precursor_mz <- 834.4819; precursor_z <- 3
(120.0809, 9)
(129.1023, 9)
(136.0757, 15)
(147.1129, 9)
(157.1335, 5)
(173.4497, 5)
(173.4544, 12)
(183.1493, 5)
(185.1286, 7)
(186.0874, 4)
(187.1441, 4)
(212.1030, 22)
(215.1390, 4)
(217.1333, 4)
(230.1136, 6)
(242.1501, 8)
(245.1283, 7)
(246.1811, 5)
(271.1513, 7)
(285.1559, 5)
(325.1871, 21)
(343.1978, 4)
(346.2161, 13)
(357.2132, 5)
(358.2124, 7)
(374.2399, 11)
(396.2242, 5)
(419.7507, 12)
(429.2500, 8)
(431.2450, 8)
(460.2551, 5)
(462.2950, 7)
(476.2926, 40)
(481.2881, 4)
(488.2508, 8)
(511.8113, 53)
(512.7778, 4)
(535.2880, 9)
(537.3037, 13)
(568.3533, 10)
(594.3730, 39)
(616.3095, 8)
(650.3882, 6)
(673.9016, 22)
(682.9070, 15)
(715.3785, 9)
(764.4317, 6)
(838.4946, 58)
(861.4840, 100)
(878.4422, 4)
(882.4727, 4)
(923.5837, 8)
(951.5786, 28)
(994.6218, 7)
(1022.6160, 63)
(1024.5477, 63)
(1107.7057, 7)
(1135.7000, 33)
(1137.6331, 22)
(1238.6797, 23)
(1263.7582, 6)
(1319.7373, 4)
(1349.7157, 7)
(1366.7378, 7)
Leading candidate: NRPILPFIALQTLYPNLYQVK
Certainty: 90%
Alternative assignments: NRPLLPFIALQTLYPNLYQVK (prob. 5%)
I/L variants: identical fragment masses.
Calculated mass: 2500.4206 Da
Precursor error: +1.3 ppm
Measured neutral mass: 2500.424 Da
Marked peaks for the first candidate: immonium F 120.0809 | y1-18 129.1023 | immonium Y 136.0757 | y1 147.1129 | internal IA-28 157.1335 | internal IA 185.1286 | internal TL-28 187.1441 | internal PN 212.1030 | internal TL 215.1390 | internal PF-28 217.1333 | internal QT 230.1136 | internal LQ 242.1501 | internal PF 245.1283 | y2 246.1811 | b2 271.1513 | internal PNL 325.1871 | internal LQT 343.1978 | b6(2+) 346.2161 | y3-17 357.2132 | internal LPF 358.2124 | y3 374.2399 | b7(2+) 419.7507 | internal PFIA 429.2500 | y7(2+) 431.2450 | b8(2+) 476.2926 | b4 481.2881 | internal LYPN 488.2508 | b9(2+) 511.8113 | y8(2+) 512.7778 | y4 537.3037 | b10(2+) 568.3533 | b5 594.3730 | internal PNLYQ 616.3095 | y5 650.3882 | b12-18(2+) 673.9016 | b12(2+) 682.9070 | internal PNLYQV 715.3785 | y6 764.4317 | b7 838.4946 | y7 861.4840 | a8 923.5837 | b8 951.5786 | a9 994.6218 | b9 1022.6160 | y8 1024.5477 | a10 1107.7057 | b10 1135.7000 | y9 1137.6331 | y10 1238.6797 | b11 1263.7582 | y11-17 1349.7157 | y11 1366.7378

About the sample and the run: The study's record names Sulfurospirillum multivorans and Sulfurospirillum cavolei NBRC 109482. The sample: material: cells; extract: crude extract, short SDS gel cleanup. The peptides result from digestion with trypsin. Recorded with HCD fragmentation (instrument: Orbitrap Fusion).